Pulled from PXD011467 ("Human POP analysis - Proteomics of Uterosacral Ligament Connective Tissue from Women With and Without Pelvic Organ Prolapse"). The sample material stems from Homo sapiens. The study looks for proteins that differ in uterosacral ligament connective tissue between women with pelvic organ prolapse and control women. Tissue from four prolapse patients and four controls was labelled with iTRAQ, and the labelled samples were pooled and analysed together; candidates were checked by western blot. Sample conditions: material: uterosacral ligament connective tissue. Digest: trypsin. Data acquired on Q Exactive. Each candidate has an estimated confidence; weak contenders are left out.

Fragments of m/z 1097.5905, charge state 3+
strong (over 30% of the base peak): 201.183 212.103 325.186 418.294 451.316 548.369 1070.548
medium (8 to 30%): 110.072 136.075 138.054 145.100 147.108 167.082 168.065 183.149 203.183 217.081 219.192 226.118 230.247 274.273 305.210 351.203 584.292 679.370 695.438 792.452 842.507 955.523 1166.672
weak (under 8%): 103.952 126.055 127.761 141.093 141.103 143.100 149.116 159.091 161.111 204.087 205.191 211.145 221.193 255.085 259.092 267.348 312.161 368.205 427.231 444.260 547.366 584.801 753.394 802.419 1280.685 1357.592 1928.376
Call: (itraq8)-ITC(cam)IYDPLGTISEEDLPNLFFPK(itraq8) (confident)
Calculated mass: 3289.7406 Da; Mass error: +2.8 ppm; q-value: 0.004
Peak identities:
451.316 → y(1)
548.369 → y(2)
695.438 → y(3)
842.507 → y(4)
1166.672 → y(7)
418.294 → b(1)
679.370 → b(3)
792.452 → b(4)
955.523 → b(5)
1070.548 → b(6)
1280.685 → b(8)
183.149 → internal PL-CO
211.145 → internal PL
212.103 → internal PN
217.081 → internal SE
259.092 → internal EE
325.186 → internal LPN
136.075 → Imm-Y
305.210 → tag ion